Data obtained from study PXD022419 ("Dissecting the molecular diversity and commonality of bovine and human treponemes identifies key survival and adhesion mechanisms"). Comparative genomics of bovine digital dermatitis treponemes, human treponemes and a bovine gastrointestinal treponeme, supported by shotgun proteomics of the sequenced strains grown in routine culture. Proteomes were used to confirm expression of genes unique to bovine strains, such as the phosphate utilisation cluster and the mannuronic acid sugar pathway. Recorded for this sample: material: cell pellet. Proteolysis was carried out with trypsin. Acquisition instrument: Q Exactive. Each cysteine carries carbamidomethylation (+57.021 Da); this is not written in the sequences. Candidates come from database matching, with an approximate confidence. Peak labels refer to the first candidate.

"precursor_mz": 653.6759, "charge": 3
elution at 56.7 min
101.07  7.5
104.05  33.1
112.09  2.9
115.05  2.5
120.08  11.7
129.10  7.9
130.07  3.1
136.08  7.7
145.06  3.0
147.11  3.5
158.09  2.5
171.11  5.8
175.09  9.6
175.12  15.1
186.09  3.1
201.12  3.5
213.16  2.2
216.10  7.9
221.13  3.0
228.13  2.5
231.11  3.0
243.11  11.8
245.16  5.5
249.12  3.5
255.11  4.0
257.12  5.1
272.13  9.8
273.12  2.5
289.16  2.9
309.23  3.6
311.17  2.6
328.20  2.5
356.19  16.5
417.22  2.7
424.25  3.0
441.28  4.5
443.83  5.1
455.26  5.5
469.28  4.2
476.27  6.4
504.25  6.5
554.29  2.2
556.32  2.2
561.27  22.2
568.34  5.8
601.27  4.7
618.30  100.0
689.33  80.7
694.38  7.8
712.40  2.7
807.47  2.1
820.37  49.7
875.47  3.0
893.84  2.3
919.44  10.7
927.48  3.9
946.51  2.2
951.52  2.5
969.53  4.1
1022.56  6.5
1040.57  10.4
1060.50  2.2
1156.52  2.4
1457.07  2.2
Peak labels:
175.12: y(1) +R
289.16: y(2) +N
417.22: y(3) +Q
504.25: y(4) +S
561.27: y(5) +G
618.30: y(6) +G
689.33: y(7) +A
820.37: y(8) +M
919.44: y(9) +V
171.11: b(2) +LG
228.13: b(3) +G
356.19: b(4) +Q
469.28: b(5) +I
568.34: b(6) +V
712.40: b(8) +GS
969.53: b(11) +ISG
1040.57: b(12) +A
158.09: y(1)-NH3
272.13: y(2)-NH3
601.27: y(6)-NH3
694.38: b(8)-H2O
807.47: b(9)-H2O
951.52: b(11)-H2O
1022.56: b(12)-H2O
328.20: a(4)
441.28: a(5)
115.05: int. GG
145.06: int. GS
186.09: int. GQ
201.12: int. SI
213.16: int. IV
216.10: int. SQ
231.11: int. VM
243.11: int. QN
255.11: int. GSQ-H2O
273.12: int. GSQ
101.07: Imm-Q
104.05: Imm-M
112.09: Imm-R-NH3
Sequences that fit: {"LGGQIVGSISGAVMAGGSQNR": 0.99}
Modifications: none; Theoretical neutral mass: 1958.0004 Da; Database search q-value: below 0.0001; Neutral mass: 1958.006 Da; Order taken from the database: L1-G2, G7-S8, I9-G11